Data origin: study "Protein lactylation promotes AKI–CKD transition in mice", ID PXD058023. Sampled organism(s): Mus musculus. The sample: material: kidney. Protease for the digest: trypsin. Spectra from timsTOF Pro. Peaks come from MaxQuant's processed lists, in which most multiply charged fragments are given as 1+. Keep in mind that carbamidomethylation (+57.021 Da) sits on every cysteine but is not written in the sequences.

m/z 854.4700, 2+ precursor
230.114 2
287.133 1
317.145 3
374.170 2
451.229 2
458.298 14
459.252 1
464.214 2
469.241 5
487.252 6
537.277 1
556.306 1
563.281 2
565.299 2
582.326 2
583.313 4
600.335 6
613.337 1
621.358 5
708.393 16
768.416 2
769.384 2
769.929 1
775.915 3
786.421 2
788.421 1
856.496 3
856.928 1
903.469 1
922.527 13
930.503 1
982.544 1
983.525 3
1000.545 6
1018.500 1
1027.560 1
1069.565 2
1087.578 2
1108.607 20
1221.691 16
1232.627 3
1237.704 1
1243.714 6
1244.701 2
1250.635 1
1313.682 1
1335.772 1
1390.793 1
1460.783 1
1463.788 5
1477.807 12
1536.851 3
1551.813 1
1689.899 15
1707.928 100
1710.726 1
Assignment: TANSLLWK[+86.0368]SYPTLK, probability 0.90
Mods: hydroxyisobutyrylation on K8; Formula: C80H126N18O23; Calculated mass: 1706.9243 Da; Precursor error: +0.7 ppm; Bonds covered: 8 of 13; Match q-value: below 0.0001; From protein: Carboxylesterase 1D (Ces1d, Q8VCT4); Location: 375-388; Protein's organism: Mus musculus; Observed mass: 1706.925 Da; Residues whose order the peaks leave open: T1-N3, P11-K14
Peak assignments: b3 287.133, b4 374.170, y4 458.298, b5-H2O 469.241, b5 487.252, b6-H2O 582.326, b6-NH3 583.313, b6 600.335, y5 621.358, y6 708.393, b7-NH3 769.384, b7 786.421, y7 922.527, b8-H2O 982.544, b8-NH3 983.525, b8 1000.545, b9-H2O 1069.565, b9 1087.578, y8 1108.607, y9 1221.691, b10-H2O 1232.627, b10 1250.635, precursor 1707.928